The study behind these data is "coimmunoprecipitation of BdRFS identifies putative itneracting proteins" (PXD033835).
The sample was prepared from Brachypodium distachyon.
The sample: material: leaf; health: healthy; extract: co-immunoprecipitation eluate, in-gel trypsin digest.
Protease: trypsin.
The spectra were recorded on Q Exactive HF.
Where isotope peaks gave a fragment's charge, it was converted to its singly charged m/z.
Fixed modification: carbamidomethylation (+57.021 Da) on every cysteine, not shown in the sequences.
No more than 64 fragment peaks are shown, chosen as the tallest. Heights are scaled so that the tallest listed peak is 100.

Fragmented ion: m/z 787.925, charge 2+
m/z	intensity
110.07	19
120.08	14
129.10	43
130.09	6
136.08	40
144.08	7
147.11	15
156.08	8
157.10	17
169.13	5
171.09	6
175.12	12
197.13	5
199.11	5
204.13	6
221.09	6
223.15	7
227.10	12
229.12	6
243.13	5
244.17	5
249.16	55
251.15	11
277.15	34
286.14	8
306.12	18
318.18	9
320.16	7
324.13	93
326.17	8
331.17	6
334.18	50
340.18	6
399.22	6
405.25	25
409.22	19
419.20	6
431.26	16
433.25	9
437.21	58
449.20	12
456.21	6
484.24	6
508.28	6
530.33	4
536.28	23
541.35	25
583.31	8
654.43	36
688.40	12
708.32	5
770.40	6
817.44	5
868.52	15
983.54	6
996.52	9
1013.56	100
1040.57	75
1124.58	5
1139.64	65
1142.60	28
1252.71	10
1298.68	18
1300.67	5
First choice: LYGVEPVESAVLNGK [99%]
Monoisotopic mass: 1573.8352 Da | Matched intensity: 47% | Protein match: Cysteine synthase (LOC100834135, A0A0Q3HC79) | Observed mass: 1573.835 Da | Order not fixed by the main ion series: L1-Y2, P6-V7, S9-A10
Assignments:
  147.11 y1
  204.13 y2
  318.18 y3
  431.26 y4
  530.33 y5
  688.40 y7
  817.44 y8
  409.22 y8++
  1013.56 y10
  1142.60 y11
  1298.68 y13
  277.15 b2
  334.18 b3
  433.25 b4
  129.10 y1-H2O
  130.09 y1-NH3
  996.52 y10-NH3
  1124.58 y11-H2O
  249.16 a2
  405.25 a4
  286.14 internal-GVE
  320.16 internal-YGV
  326.17 internal-VEP
  449.20 internal-YGVE
  484.24 internal-PVESA
  583.31 internal-PVESAV
  136.08 imm. Y